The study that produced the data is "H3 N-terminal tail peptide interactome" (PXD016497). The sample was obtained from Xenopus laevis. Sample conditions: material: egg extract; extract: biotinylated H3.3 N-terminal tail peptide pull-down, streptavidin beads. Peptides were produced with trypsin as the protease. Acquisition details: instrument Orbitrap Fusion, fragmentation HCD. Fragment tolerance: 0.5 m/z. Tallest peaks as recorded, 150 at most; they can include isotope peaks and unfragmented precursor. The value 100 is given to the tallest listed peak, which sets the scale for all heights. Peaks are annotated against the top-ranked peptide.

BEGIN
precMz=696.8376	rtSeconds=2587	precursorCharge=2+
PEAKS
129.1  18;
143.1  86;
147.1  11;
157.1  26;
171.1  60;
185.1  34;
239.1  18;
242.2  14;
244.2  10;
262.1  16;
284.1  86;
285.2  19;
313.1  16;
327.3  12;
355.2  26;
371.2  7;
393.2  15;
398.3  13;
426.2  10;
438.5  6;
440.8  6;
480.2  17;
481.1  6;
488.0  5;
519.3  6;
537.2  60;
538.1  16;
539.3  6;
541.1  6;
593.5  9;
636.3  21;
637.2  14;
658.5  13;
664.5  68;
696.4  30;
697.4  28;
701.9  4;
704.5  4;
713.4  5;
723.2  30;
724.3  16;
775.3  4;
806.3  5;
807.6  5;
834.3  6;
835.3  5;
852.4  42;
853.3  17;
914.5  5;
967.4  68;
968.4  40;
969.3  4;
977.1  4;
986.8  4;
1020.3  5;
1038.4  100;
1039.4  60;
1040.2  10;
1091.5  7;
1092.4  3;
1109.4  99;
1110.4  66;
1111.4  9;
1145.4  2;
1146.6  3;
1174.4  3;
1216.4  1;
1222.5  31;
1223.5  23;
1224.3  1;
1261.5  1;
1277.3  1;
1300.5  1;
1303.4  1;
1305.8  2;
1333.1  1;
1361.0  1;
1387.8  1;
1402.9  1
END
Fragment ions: 129.1 is y1-18, 143.1 is a2, 147.1 is y1, 171.1 is b2, 244.2 is y2-18, 262.1 is y2, 284.1 is b3, 327.3 is a4, 355.2 is b4, 393.2 is y3, 398.3 is a5, 426.2 is b5, 480.2 is y4, 481.1 is y4 M+1, 519.3 is y5-18, 537.2 is y5, 538.1 is y5 M+1, 636.3 is y6, 723.2 is y7, 724.3 is y7 M+1, 834.3 is y8-18, 852.4 is y8, 853.3 is y8 M+1, 967.4 is y9, 968.4 is y9 M+1, 1020.3 is y10-18, 1038.4 is y10, 1039.4 is y10 M+1, 1091.5 is y11-18, 1109.4 is y11, 1110.4 is y11 M+1, 1222.5 is y12, 1223.5 is y12 M+1
Shortlist:
- GILAADESVGSMDK - firm, 99%
Mods: none
Molecular formula: C57H97N15O23S
Explained intensity: 73%
Cleavages seen: 12 of 13
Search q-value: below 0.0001
Precursor neutral mass: 1391.661 Da
Order not shown by the fragments: G1-I2